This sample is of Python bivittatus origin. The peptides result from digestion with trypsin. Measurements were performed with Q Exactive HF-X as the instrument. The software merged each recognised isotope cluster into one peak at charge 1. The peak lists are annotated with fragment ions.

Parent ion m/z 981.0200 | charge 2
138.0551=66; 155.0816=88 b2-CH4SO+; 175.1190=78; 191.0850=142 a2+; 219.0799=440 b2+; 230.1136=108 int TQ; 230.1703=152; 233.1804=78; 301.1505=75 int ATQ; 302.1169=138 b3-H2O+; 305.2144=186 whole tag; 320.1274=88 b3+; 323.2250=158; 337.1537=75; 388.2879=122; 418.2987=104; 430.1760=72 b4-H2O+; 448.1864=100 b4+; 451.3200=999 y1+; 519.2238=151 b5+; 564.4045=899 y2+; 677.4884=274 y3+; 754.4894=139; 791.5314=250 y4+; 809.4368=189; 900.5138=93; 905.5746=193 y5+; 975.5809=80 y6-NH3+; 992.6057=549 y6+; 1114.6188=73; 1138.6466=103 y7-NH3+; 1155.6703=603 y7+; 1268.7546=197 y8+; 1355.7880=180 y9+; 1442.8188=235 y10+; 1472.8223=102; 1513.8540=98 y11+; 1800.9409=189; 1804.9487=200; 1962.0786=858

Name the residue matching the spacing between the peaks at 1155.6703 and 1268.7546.
The peaks are 113.0843 apart, matching leucine or isoleucine (L/I) with residue mass 113.0841.

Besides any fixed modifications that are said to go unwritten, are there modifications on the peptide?
Yes, the following: oxidation on M1 and a TMTpro tag on K15.

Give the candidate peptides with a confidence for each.
M[+15.9949]ATQASSLYSNNILK[+304.2071] 0.99